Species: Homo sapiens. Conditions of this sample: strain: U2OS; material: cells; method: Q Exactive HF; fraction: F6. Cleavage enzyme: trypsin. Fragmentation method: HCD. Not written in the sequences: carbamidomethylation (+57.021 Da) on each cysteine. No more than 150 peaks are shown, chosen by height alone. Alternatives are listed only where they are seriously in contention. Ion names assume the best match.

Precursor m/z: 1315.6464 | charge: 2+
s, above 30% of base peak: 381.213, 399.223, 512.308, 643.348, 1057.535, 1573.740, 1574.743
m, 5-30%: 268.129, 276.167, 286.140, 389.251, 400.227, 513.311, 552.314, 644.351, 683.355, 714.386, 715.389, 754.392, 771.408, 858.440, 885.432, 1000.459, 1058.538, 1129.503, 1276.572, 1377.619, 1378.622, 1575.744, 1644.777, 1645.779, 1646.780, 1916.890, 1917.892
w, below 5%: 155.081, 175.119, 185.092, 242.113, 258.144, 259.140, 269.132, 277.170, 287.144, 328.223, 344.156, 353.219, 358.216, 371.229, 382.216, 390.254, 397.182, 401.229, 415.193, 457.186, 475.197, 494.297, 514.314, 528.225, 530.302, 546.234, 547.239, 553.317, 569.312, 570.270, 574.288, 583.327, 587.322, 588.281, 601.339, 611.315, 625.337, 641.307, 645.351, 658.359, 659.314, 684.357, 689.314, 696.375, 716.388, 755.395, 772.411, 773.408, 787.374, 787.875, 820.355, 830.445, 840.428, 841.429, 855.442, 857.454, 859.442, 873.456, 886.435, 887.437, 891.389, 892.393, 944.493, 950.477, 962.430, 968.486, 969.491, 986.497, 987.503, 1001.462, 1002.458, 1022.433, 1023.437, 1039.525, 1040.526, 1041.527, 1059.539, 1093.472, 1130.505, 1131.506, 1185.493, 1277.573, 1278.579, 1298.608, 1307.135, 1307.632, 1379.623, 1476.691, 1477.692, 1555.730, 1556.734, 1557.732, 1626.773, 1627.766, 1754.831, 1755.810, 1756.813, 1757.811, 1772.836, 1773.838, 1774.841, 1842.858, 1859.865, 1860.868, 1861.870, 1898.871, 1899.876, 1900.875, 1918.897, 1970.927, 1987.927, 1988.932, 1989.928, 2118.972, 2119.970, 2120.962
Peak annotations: y1 at 175.12; y2 at 276.17; y3 at 389.25; y4 at 552.31; y5 at 683.36; y6 at 754.39; y7 at 885.43; y8 at 1000.46; y9 at 1129.50; y10 at 1276.57; y11 at 1377.62; y12 at 1476.69; y13 at 1573.74; y13^2 at 787.37; y14 at 1644.78; y15 at 1772.84; y16 at 1859.87; y17 at 1916.89; y18 at 1987.93; y19 at 2118.97; b2 at 185.09; b3 at 286.14; b4 at 399.22; b5 at 512.31; b6 at 643.35; b7 at 714.39; b8 at 771.41; b9 at 858.44; b10 at 986.50; b11 at 1057.54; y2-17 at 259.14; y13-18 at 1555.73; y14-18 at 1626.77; y15-18 at 1754.83; y15-17 at 1755.81; y17-18 at 1898.87; b3-18 at 268.13; b4-18 at 381.21; b5-18 at 494.30; b6-18 at 625.34; b7-18 at 696.38; b9-18 at 840.43; b10-18 at 968.49; b11-18 at 1039.53; a3 at 258.14; a4 at 371.23; a9 at 830.45; prec-17^2 at 1307.14; int. TLL at 328.22; int. AGSQ at 344.16; int. LLM at 358.22; int. PVTFE at 574.29; int. PVTFED at 689.31; b3-18 13C at 269.13; y2 13C at 277.17; b3 13C at 287.14; b4-18 13C at 382.22; y3 13C at 390.25; b4 13C at 400.23; b4 13C2 at 401.23; b5 13C at 513.31; b5 13C2 at 514.31; y4 13C at 553.32; b6 13C at 644.35; b6 13C2 at 645.35; y5 13C at 684.36; b7 13C at 715.39; b7 13C2 at 716.39; y6 13C at 755.40; b8 13C at 772.41; b8 13C2 at 773.41; y13^2 13C at 787.88; b9-18 13C at 841.43; b9 13C at 859.44; y7 13C at 886.44; y7 13C2 at 887.44; b10-18 13C at 969.49; b10 13C at 987.50; y8 13C at 1001.46; y8 13C2 at 1002.46; b11-18 13C at 1040.53; b11-18 13C2 at 1041.53; b11 13C at 1058.54; b11 13C2 at 1059.54; y9 13C at 1130.51; y9 13C2 at 1131.51; y10 13C at 1277.57; y10 13C2 at 1278.58; prec-17^2 13C at 1307.63; y11 13C at 1378.62; y11 13C2 at 1379.62; y12 13C at 1477.69; y13-18 13C at 1556.73; y13-18 13C2 at 1557.73; y13 13C at 1574.74; y13 13C2 at 1575.74; y14-18 13C at 1627.77; y14 13C at 1645.78; y14 13C2 at 1646.78; y15-17 13C at 1756.81; y15-17 13C2 at 1757.81; y15 13C at 1773.84; y15 13C2 at 1774.84; y16 13C at 1860.87; y16 13C2 at 1861.87; y17-18 13C at 1899.88; y17-18 13C2 at 1900.88; y17 13C at 1917.89; y17 13C2 at 1918.90; y18 13C at 1988.93; y18 13C2 at 1989.93; y19 13C at 2119.97; y19 13C2 at 2120.96
Ranking: {"[+42.0106]-AATLLMAGSQAPVTFEDMAMYLTR": 0.99}
Theoretical neutral mass: 2629.2590 Da
Matched intensity: 96%
Bond coverage: 22 of 23
Protein: Zinc finger protein 436 (ZNF436, Q9C0F3)
Protein positions: 2-25
Protein's organism: Homo sapiens